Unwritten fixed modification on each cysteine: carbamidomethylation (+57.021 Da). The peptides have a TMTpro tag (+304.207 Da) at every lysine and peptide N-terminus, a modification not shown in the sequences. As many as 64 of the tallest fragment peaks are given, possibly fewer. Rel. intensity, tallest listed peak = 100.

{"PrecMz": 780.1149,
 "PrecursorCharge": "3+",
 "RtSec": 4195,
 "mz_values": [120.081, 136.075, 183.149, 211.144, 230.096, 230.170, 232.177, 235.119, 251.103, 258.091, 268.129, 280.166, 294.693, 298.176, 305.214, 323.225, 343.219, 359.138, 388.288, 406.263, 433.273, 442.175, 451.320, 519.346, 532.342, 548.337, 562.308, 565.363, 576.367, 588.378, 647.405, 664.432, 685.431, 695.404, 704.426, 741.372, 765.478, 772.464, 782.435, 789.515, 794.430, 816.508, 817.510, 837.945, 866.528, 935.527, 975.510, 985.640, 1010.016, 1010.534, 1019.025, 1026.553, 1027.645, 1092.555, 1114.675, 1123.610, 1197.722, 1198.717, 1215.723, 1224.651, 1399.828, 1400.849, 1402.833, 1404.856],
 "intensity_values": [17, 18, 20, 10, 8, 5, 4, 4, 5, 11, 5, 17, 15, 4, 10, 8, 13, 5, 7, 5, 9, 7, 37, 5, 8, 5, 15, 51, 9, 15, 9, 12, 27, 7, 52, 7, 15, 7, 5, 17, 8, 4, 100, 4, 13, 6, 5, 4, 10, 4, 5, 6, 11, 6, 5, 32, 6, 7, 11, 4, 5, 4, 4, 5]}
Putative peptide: TLGAGLPISTPCTTVNK (confidence 0.99)
Modifications: only the fixed ones | Monoisotopic mass: 2337.3223 Da | Share of listed intensity explained: 66% | Protein: Acetyl-CoA acetyltransferase, mitochondrial (Acat1, Q8QZT1) | Taxon: Mus musculus | Observed mass: 2337.323 Da | Peptide ends: one end was not made by the enzyme | Order not fixed by the main ion series: P7-I8
Ions assigned: [(183.149, "int LP-28"), (211.144, "int LP"), (230.096, "int PC-28"), (258.091, "int PC"), (280.166, "int PIS-18"), (298.176, "int PIS"), (305.214, "tag ion"), (359.138, "int TPC"), (406.263, "b1"), (451.320, "y1"), (519.346, "b2"), (548.337, "y2-17"), (562.308, "y7(2+)"), (565.363, "y2"), (576.367, "b3"), (647.405, "b4"), (664.432, "y3"), (704.426, "b5"), (765.478, "y4"), (789.515, "a6"), (817.510, "b6"), (866.528, "y5"), (1026.553, "y6"), (1027.645, "b8"), (1114.675, "b9"), (1123.610, "y7"), (1197.722, "b10-18"), (1198.717, "b10-18 13C"), (1215.723, "b10"), (1224.651, "y8")]

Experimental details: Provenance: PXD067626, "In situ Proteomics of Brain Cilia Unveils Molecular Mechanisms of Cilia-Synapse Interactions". This sample is of Mus musculus origin. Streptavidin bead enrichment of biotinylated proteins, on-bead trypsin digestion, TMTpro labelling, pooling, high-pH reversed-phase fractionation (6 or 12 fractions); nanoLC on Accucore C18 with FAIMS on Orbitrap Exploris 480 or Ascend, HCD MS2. Sample details: extract: streptavidin-enriched biotinylated proteins; fraction: fraction 10. Proteins were proteolysed with trypsin. Acquired with HCD fragmentation.